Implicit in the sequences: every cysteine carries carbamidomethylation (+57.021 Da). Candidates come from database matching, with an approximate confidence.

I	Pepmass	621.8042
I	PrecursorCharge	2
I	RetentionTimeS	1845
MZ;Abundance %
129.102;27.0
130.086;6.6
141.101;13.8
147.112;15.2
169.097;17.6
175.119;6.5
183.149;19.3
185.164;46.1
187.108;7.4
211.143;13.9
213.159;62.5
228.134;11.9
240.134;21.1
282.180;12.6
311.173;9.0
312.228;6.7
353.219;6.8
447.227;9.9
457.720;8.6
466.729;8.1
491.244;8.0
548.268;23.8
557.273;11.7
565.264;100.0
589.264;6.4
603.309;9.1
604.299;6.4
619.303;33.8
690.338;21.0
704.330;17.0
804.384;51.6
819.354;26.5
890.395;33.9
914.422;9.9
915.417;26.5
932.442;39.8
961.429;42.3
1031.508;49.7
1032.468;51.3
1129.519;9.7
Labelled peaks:
- y11++, 565.26
- y10+, 1032.47
- y9+, 961.43
- y8+, 890.40
- y7+, 819.35
- int(PAA), 240.13
- a2+, 183.15
- y6+, 704.33
- b2+, 211.14
- b3+, 282.18
- y5-H2O+, 557.27
- y4+, 447.23
- y11+, 1129.52
- int(PAAA), 311.17
- b4+, 353.22
- y1+, 175.12
Peptide call: LPAAADEQTGNR
Match probability: 99%
Molecular formula: C50H83N17O20
Precursor error: -5.0 ppm
Cleavages seen: 8 of 11
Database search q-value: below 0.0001
Neutral mass: 1241.594 Da
Order taken from the database: E7-Q8, T9-N11
Likely also present: VLVQNAAGSQEK/2 at m/z 622.33, with y1+ 147.11, b2+ 213.16, b3+ 312.23, y4+ 491.24, y5+ 548.27, y6+ 619.30, y7+ 690.34, y8+ 804.38, y9+ 932.44, y10+ 1031.51

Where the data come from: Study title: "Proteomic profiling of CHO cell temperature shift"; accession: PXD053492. The sample is from Cricetulus griseus. Conditions of this sample: strain: CHO-K1 (monoclonal antibody producing); material: cells; medium: SFM-II; treatment: temperature shift to 31 °C. Protein cleavage by trypsin. Fragment spectra were generated by HCD and measured on Orbitrap Eclipse.